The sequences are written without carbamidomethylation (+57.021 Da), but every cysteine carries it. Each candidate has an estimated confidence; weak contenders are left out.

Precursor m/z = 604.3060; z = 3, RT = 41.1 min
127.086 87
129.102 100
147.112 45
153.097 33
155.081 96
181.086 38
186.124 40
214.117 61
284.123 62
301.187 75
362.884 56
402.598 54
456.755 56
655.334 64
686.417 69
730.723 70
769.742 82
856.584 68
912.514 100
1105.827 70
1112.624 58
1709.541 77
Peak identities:
147.112,y1
301.187,y3
686.417,y7
912.514,y9
456.755,y9^2
155.081,b2
284.123,b3
129.102,y1-H2O
127.086,a2
186.124,int KG
214.117,int NV
Potential peptides:
* GPELNVECPEGSLKGPK (strong)
Modifications: only the fixed ones
Formula: C77H127N21O27S
Explained intensity: 54%
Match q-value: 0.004
Protein's organism: Mus musculus
Measured neutral mass: 1809.896 Da
Peptide ends: one end was not made by the enzyme
Order not shown by the fragments: G1-P2, L4-C8, P9-E10, G11-K14, G15-P16

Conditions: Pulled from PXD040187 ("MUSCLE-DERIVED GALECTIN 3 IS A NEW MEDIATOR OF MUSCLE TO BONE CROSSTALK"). Derived from Mus musculus. Protein cleavage by trypsin. The experiment used Q Exactive as its mass spectrometer.